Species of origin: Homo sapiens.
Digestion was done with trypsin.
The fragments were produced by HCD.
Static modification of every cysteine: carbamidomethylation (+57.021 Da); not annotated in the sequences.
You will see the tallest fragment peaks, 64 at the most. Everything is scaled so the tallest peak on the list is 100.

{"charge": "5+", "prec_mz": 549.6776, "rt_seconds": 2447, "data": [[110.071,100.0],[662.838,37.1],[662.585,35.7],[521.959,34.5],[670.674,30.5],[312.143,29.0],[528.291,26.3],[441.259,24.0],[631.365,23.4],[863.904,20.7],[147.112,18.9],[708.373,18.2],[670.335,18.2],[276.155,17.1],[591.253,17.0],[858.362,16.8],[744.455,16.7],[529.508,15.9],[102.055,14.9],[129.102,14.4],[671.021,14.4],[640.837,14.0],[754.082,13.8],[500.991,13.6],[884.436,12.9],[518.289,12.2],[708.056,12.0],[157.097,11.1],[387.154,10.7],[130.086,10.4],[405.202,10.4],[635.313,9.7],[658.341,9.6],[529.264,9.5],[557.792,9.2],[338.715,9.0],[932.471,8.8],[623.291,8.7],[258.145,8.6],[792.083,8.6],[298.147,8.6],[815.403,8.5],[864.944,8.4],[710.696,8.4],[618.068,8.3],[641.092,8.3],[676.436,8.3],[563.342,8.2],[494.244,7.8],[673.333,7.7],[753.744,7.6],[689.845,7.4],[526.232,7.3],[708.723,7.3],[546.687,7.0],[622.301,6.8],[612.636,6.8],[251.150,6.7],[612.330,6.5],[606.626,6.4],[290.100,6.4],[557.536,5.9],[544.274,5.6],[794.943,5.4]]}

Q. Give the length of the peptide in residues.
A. Residue count: 23.

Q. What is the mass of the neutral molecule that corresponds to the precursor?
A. In daltons, 2743.352, from (m/z − 1.00728) × 5.

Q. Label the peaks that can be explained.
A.
m/z 102.055: immonium E
m/z 110.071: immonium H
m/z 129.102: y1-H2O
m/z 130.086: y1-NH3
m/z 147.112: y1
m/z 157.097: a2
m/z 251.150: int HI
m/z 258.145: y2-H2O
m/z 276.155: y2
m/z 290.100: int SDS
m/z 312.143: b6^2
m/z 387.154: b4
m/z 405.202: y3
m/z 441.259: y7^2
m/z 521.959: y12^3
m/z 591.253: b11^2
m/z 631.365: y5
m/z 670.335: y16^3
m/z 670.674: y16^3 M+1
m/z 744.455: y6
m/z 863.904: b15^2

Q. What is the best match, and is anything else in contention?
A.
#1 PSDSVHITNDDERFLHHLIIEEK (0.99)

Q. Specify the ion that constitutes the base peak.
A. The annotation at m/z 110.071 is immonium H, which stands for the immonium ion of histidine.